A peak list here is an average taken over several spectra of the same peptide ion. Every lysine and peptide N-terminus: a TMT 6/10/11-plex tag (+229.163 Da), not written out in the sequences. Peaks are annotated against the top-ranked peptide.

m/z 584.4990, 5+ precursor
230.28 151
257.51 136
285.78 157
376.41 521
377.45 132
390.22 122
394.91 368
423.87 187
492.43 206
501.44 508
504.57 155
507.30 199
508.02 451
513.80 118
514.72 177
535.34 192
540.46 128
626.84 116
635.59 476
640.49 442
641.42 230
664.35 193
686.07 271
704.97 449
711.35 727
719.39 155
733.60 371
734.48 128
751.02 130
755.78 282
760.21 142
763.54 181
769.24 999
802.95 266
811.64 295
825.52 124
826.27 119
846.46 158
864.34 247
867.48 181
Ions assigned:
* 376.41 = y1 +K
* 285.78 = y3(2+) +GH
* 394.91 = y5(2+) +FA
* 635.59 = y9(2+)
* 755.78 = y12(2+) +GAI
* 504.57 = y12(3+)
* 664.35 = b4
* 763.54 = b5 +V
* 864.34 = b6 +T
* 501.44 = b7(2+) +H
* 704.97 = b10(2+) +MFE
* 733.60 = b11(2+) +G
* 769.24 = b12(2+) +A
* 825.52 = b13(2+) +I
* 711.35 = b17(3+)
* 802.95 = b20(3+) +FAG
* 846.46 = b6-18
* 535.34 = a3
* 640.49 = b9(2+) or y15(3+)
* 760.21 = b18(3+) or b12-18(2+)
* 377.45 = y1 13C
What it could be:
1) GFETVTHMFEGAITHQDFAGHK	99%
Formula: C126[13C]8H198N32[15N]2O37S; Bonds covered: 12 of 21; Order taken from the database: G1-T4, M8-E10, T14-D17, F18-A19

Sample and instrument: The sample was taken from Zea mays. For these spectra the fragmentation method was CID. The fragment scans are low resolution (about ±0.5 m/z).